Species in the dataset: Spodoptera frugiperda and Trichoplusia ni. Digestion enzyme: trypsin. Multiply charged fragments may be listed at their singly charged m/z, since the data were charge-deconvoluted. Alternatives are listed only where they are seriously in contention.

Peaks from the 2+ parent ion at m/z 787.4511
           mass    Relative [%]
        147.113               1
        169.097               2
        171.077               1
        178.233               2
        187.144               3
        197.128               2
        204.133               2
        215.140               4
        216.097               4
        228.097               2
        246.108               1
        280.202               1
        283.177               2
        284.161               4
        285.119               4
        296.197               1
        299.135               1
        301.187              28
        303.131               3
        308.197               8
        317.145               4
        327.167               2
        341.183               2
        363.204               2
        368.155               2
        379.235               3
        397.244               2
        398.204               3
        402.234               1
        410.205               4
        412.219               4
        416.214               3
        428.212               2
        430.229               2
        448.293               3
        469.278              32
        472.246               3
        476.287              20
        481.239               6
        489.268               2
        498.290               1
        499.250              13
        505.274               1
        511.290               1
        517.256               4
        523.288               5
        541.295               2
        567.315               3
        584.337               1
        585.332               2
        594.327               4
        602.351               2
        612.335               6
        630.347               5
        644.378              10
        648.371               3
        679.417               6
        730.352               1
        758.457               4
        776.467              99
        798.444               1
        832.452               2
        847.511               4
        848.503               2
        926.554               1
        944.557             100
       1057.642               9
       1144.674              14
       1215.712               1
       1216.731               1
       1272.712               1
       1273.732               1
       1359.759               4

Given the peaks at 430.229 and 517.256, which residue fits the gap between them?
Subtraction gives 87.027, which matches the residue mass of serine (S) (87.032).

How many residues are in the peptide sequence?
17 amino acid residues.

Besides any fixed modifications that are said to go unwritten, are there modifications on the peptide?
The answer is no.

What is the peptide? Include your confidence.
LTSGASLPAPPLPAPGK (99%)

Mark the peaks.
y1+ 147.113, internal-PA 169.097, a2+ 187.144, b2-H2O+ 197.128, y2+ 204.133, b2+ 215.140, internal-SGA 216.097, internal-TSG-H2O 228.097, internal-TSG 246.108, y3-H2O+ 283.177, b3-H2O+ 284.161, y3+ 301.187, internal-SGAS 303.131, internal-PPL 308.197, internal-TSGA 317.145, b4-H2O+ 341.183, internal-PAPP 363.204, internal-LPAP 379.235, a5+ 402.234, b5-H2O+ 412.219, b5+ 430.229, y5+ 469.278, internal-PAPPL 476.287, a6+ 489.268, b6-H2O+ 499.250, b6+ 517.256, a7+ 602.351, b7-H2O+ 612.335, b7+ 630.347, y7+ 679.417, y8+ 776.467, b9+ 798.444, y9+ 847.511, y10+ 944.557, y11+ 1057.642, y12+ 1144.674, y13+ 1215.712, b14+ 1273.732, y15+ 1359.759

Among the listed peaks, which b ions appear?
b2, b5, b6, b7, b9 and b14.

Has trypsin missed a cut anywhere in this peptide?
There are none.

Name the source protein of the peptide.
Tudor domain-containing protein 7 (LOC113496904, A0A7E5VUS5, Trichoplusia ni), residues 870 to 886.

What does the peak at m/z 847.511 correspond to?
m/z: 847.511 | Ion: y9+ | Description: the last 9 residues (APPLPAPGK), charge 1+